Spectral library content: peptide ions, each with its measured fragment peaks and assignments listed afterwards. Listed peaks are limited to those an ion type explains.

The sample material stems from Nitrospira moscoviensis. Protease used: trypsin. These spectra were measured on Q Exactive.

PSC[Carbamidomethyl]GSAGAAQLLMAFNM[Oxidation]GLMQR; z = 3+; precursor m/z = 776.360
175.118 50% "y(1)"
199.180 8% "LL-CO internal"
200.102 36% "AQ internal"
217.135 11% "LM-CO internal"
227.174 8% "LL internal"
245.129 11% "LM internal"
262.118 7% "FN internal"
286.150 11% "y(2)-NH3"
303.176 31% "y(2)"
327.111 7% "b(3)-H2O"
434.216 37% "y(3)"
489.172 10% "b(5)"
542.201 9% "b(6)-H2O"
560.215 10% "b(6)"
604.322 39% "y(5)"
617.232 18% "b(7)"
670.253 20% "b(8)-H2O"
687.358 19% "y(6)-CH4SO"
688.265 63% "b(8)"
741.291 10% "b(9)-H2O"
751.350 15% "y(6)"
759.303 30% "b(9)"
801.399 44% "y(7)-CH4SO"
820.408 8% "y(14)++"
865.394 33% "y(7)"
869.344 16% "b(10)-H2O"
887.362 100% "b(10)"
948.467 56% "y(8)-CH4SO"
972.457 8% "a(11)"
982.435 15% "b(11)-H2O"
1000.445 48% "b(11)"
1012.465 36% "y(8)"
1019.502 58% "y(9)-CH4SO"
1083.500 35% "y(9)"
1095.527 7% "b(12)-H2O"
1113.523 12% "b(12)"
1150.543 61% "y(10)-CH4SO"
1214.544 23% "y(10)"
Reliability: firm